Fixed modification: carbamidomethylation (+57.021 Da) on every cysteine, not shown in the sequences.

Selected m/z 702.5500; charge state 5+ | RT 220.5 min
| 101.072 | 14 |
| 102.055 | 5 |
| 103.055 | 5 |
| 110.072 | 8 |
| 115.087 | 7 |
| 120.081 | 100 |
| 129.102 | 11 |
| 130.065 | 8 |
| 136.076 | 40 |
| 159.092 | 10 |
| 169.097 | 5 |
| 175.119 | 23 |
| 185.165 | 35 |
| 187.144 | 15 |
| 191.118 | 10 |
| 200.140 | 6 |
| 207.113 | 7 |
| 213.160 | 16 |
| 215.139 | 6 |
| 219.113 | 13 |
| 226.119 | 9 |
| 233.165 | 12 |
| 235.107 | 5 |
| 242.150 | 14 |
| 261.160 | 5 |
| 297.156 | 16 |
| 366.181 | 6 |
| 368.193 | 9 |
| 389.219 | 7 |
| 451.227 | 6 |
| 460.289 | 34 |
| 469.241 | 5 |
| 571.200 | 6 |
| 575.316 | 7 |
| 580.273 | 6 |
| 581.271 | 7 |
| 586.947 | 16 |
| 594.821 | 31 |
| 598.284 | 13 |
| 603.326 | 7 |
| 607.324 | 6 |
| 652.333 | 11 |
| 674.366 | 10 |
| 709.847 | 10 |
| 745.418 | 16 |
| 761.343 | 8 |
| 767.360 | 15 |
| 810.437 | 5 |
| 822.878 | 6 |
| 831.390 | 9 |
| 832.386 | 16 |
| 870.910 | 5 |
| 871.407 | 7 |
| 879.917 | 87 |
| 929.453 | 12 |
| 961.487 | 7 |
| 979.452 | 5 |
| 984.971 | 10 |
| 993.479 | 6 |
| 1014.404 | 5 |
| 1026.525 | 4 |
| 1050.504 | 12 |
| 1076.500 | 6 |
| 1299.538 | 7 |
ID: VLPAQATEYAFAFIQ[+0.9840]VPQDDDARTDAVDSVVR
Reliability: weak, 45%
Also possible: VLPAQATEYAFAFIQVPQDDDARTDAVDSVVR as its M+1 isotope - very weak, 25%; VLPAQ[+0.9840]ATEYAFAFIQVPQDDDARTDAVDSVVR - very weak, 15%
Taxon: Homo sapiens
Precursor neutral mass: 3507.714 Da
Annotated peaks (top candidate): 120.081: F immonium, 879.917: y16++, 136.076: Y immonium, 185.165: a2+, 460.289: y4+, 594.821: y11++, 175.119: y1+, 297.156: internal PAQ, 586.947: y16+++, 745.418: y7+, 213.160: b2+, 767.360: y14++, 101.072: Q immonium, 219.113: internal AF, 598.284: internal PAQATE, 929.453: y17++, 233.165: internal FI-CO, 652.333: y12++, 709.847: y13++, 984.971: y18-H2O++, 191.118: internal AF-CO, 831.390: y15++, 226.119: internal PQ, 368.193: internal PAQA, 961.487: y9+, 207.113: internal YA-CO, 575.316: y5+, 871.407: y16-NH3++, 366.181: internal FAF, 822.878: y15-NH3++, 571.200: internal PQDDD, 261.160: internal FI, 810.437: b8+, 102.055: E immonium, 870.910: y16-H2O++, 469.241: internal PAQAT, 169.097: internal PA, 235.107: internal YA, 1026.525: b10-H2O+

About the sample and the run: The sample was taken from Homo sapiens. The sample: material: peripheral blood mononuclear cells; treatment: inflammatory stimulation; extract: nuclear proteins; method: Q Exactive LC-MS/MS. Proteins were subjected to digestion with trypsin. Fragmentation used: HCD.